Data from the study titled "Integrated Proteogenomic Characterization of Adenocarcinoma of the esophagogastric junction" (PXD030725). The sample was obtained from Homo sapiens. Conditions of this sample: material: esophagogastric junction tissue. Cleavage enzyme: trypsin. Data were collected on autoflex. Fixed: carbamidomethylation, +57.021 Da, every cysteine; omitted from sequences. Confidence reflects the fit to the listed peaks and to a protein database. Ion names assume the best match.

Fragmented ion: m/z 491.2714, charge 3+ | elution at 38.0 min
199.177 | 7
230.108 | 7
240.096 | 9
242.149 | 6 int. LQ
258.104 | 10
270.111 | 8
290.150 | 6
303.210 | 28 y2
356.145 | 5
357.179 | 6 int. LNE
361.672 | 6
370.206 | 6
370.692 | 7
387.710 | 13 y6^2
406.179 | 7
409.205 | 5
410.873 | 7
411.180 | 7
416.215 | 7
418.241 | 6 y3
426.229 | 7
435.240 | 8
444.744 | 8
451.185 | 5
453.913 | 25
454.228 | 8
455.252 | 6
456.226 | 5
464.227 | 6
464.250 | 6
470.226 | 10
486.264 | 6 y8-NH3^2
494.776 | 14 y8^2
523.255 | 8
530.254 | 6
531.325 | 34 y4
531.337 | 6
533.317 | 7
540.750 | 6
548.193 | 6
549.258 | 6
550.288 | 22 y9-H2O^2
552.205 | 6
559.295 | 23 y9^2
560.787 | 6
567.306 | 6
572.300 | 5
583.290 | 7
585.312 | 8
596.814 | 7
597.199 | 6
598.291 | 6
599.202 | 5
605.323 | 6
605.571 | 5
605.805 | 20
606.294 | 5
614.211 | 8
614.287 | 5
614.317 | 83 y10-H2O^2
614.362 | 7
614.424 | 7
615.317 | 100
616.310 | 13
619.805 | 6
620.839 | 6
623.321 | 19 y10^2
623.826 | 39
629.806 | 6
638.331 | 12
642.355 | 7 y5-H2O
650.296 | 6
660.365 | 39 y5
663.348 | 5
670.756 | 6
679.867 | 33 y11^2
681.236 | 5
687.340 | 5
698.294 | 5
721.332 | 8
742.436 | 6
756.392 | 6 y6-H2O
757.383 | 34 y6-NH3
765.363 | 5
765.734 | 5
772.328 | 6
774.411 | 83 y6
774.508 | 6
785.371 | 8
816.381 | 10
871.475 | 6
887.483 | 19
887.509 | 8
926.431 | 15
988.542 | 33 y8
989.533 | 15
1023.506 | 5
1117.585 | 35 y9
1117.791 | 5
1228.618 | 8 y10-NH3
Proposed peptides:
#1 ILQETLNELDKR (near certain, 99%)
Mods: none; Theoretical neutral mass: 1470.8042 Da; Precursor mass error: -8.0 ppm; Share of listed intensity explained: 43%; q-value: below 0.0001; Source protein: Signal transducer and activator of transcription 2 (STAT2, P52630); Organism: Homo sapiens; Measured neutral mass: 1470.792 Da